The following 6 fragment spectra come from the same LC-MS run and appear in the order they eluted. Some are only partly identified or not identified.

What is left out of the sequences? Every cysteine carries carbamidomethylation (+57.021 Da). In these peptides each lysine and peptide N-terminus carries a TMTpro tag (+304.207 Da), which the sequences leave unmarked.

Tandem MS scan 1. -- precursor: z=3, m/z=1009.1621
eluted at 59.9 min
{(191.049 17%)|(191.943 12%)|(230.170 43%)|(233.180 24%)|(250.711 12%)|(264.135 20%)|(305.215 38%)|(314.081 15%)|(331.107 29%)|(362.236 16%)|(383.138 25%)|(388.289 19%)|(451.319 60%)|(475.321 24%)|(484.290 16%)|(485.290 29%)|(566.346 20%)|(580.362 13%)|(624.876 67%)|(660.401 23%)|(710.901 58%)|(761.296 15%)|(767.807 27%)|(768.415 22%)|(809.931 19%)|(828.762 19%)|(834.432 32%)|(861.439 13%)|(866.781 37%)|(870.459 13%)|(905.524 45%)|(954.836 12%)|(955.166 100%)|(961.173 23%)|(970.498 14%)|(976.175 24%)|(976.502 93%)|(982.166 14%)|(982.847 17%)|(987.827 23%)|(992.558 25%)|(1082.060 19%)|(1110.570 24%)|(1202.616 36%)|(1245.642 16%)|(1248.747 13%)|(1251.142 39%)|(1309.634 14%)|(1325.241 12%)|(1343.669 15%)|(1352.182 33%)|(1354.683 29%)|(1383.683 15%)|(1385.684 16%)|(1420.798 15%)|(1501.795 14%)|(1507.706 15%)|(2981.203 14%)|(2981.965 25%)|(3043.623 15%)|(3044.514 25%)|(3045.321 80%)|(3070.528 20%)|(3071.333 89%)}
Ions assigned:
451.319  y1 +K
566.346  y2 +D
1248.747  y5 +SYK
624.876  y5 2+
1420.798  y7 +GD
710.901  y7 2+
768.415  y8 2+ +D
362.236  b1 +G
475.321  b2 +L
660.401  b4 +GQ
1309.634  b10
809.931  y9-H3PO4 2+
1245.642  b10-CH4SO
1507.706  b12-H3PO4
976.502  precursor-H3PO4 3+
987.827  precursor-CH4SO 3+
305.215  intact tag
Hits:
1. GLGQM[+15.9949]TTNADT[+79.9663]DGDSYKDK: favoured, 75%
2. GLGQM[+15.9949]T[+79.9663]TNADTDGDSYKDK: outside chance, 15%
3. GLGQM[+15.9949]TT[+79.9663]NADTDGDSYKDK: outside chance, 5%

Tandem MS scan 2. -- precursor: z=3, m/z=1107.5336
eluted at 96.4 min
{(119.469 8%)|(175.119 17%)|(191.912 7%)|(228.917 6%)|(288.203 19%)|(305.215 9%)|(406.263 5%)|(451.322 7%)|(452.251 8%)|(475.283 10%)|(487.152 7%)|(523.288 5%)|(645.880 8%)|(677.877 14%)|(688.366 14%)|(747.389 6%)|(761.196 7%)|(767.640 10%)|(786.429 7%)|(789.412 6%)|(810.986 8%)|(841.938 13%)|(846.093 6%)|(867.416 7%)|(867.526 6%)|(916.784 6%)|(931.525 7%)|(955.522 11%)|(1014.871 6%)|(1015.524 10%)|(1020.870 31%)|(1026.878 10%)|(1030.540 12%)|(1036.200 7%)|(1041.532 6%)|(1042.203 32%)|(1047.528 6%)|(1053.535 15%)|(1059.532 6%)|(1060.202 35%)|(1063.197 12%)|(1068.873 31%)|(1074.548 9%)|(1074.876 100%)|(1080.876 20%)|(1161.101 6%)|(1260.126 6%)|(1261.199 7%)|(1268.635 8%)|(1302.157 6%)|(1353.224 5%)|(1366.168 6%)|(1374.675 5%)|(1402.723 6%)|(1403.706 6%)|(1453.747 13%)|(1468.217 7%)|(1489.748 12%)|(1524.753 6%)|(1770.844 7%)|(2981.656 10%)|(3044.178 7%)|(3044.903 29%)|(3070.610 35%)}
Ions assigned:
175.119  y1 +R
955.522  y8
1402.723  y13
1489.748  y14 +S
452.251  b1 +M[+15.9949]
523.288  b2 +A
931.525  b6
1770.844  y17-H3PO4
867.526  b6-CH4SO
677.877  b10-H3PO4 2+
867.416  b13-H3PO4 2+
305.215  intact tag
Hits:
1. M[+15.9949]APTPIPTRS[+79.9663]PS[+79.9663]DSSTASTPIAEQIER: favoured, 80%
2. M[+15.9949]APTPIPT[+79.9663]RSPS[+79.9663]DSSTASTPIAEQIER: outside chance, 5%

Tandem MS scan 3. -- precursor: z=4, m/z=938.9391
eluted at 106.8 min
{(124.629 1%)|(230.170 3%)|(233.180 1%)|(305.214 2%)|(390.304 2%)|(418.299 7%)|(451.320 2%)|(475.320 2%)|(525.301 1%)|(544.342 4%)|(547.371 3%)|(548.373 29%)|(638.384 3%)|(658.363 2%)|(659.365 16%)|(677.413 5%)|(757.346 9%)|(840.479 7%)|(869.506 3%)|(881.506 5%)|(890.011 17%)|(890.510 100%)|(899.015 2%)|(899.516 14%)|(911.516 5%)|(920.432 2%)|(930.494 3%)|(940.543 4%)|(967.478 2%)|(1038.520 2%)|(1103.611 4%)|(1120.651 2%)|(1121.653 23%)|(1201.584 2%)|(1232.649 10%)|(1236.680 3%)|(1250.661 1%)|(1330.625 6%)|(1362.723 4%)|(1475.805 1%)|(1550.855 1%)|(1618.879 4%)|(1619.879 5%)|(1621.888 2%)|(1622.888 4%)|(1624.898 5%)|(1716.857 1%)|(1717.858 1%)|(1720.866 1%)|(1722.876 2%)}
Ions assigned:
920.432  y8
525.301  b2 +GY
638.384  b3 +L
1330.625  y12-H3PO4
305.214  intact tag
Hits:
1. GYLPVQSVLESDCSETPASS[+79.9663]PMLPHADTHSR: uncertain, 45%

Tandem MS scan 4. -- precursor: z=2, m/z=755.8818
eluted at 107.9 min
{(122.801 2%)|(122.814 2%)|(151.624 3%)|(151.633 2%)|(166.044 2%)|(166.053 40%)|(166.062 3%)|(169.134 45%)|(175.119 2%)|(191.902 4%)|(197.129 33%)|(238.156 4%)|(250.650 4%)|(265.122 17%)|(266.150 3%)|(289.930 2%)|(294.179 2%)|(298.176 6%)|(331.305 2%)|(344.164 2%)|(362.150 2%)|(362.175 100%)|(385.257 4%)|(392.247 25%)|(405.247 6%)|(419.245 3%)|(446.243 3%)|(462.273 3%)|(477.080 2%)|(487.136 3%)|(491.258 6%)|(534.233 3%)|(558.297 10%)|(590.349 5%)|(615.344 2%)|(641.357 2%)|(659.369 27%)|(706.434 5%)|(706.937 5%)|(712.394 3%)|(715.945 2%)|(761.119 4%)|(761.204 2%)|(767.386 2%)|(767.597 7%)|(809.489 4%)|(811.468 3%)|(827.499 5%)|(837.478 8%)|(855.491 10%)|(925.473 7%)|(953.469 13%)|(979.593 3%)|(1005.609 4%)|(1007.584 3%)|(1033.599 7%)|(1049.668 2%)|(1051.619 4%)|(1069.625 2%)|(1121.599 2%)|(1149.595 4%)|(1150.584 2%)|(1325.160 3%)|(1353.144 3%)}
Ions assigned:
166.053  y1 +M[+15.9949]
265.122  y2 +V
362.175  y3 +P
558.297  y5 +PV
392.247  b1 +S
590.349  b3 +PT
953.469  b6 +S[+79.9663]PV
1149.595  b8 +PV
298.176  y3-CH4SO
344.164  y3-H2O
659.369  b4-H3PO4
855.491  b6-H3PO4
1051.619  b8-H3PO4
925.473  a6
1121.599  a8
169.134  PV-CO internal
197.129  PV internal
294.179  PVP internal
Hits:
1. SPTS[+79.9663]PVPVPVM[+15.9949]: secure, 99%
Cleavages seen: 6 of 10; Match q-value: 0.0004

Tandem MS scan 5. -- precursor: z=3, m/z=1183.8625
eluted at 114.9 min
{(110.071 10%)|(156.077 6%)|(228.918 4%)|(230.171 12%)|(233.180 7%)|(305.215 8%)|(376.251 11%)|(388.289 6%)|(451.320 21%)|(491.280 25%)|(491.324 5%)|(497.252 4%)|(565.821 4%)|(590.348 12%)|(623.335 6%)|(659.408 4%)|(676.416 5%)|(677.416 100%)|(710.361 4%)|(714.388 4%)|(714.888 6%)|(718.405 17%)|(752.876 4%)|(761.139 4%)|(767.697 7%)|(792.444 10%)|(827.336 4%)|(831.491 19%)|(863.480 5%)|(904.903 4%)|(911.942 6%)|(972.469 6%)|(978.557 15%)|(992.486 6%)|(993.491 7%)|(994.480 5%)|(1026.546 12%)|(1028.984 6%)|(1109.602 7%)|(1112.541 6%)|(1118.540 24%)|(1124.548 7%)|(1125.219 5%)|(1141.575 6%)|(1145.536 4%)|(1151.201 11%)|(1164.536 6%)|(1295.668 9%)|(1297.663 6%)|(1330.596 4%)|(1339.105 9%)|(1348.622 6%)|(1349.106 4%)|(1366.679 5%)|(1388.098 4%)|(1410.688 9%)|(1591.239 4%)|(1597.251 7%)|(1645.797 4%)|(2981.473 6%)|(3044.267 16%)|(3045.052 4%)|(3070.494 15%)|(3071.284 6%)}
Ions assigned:
451.320  y1 +K
677.416  y3 +PE
792.444  y4 +D
863.480  y5 +A
1026.546  y6 +Y
1141.575  y7 +D
1297.663  y9 +GV
376.251  b1 +A
491.280  b2 +D
590.348  b3 +V
718.405  b4 +Q
831.491  b5 +L
978.557  b6 +F
1109.602  b7 +M
1295.668  b9 +AD
1410.688  b10 +D
659.408  y3-H2O
1124.548  y7-NH3
1366.679  y10-H3PO4
994.480  b15-H3PO4 2+
1388.098  b22-H3PO4 2+
1151.201  precursor-H3PO4 3+
110.071  imm(H)
305.215  intact tag
Hits:
1. ADVQLFMADDAYS[+79.9663]HHS[+79.9663]GVDYADPEK: favoured, 80%
2. ADVQLFMADDAY[+79.9663]SHHS[+79.9663]GVDYADPEK: outside chance, 15%

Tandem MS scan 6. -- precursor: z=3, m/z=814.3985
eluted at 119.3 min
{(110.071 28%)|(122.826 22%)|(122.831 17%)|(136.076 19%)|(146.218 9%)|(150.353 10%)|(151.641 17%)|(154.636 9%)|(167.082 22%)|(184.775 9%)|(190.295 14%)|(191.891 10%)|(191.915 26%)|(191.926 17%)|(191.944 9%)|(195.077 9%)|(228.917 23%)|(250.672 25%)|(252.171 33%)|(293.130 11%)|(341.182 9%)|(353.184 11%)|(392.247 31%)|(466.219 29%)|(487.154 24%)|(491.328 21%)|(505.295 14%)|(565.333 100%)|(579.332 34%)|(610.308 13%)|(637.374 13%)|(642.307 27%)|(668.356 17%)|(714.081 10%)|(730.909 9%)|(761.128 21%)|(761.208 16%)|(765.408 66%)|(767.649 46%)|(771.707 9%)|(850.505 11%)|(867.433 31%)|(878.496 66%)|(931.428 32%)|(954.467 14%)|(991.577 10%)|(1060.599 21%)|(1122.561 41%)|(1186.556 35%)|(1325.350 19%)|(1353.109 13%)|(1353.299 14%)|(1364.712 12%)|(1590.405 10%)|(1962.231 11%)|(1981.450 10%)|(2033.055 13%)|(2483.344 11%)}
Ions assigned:
931.428  y8
466.219  y8 2+
1186.556  y11 +PAS
642.307  y12 2+ +P
392.247  b1 +S
765.408  b4 +PFE
878.496  b5 +I
991.577  b6 +I
867.433  y8-CH4SO
954.467  y9-CH4SO
1122.561  y11-CH4SO
610.308  y12-CH4SO 2+
1060.599  b7-H3PO4
850.505  a5
353.184  PPAS internal
Hits:
1. SPFEIIS[+79.9663]PPASPPEM[+15.9949]TGQR: probable, 90%
Cleavages seen: 7 of 18; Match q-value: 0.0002

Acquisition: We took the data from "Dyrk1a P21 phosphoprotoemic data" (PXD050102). The sample was obtained from Mus musculus. The study characterises knock-in mice carrying a human autism-linked Dyrk1a frameshift mutation (I48K) and tests whether early chronic lithium treatment rescues their phenotypes. Whole-brain phospho-proteomes were compared between wild-type and mutant mice, vehicle- or lithium-treated, at postnatal day 21. Only two fraction runs are deposited, so each run likely holds several conditions. The sample: material: whole brain; time: postnatal day 21; extract: phosphopeptide immunoaffinity enrichment. Digestion of the proteins employed trypsin. Setup: Orbitrap Fusion, HCD.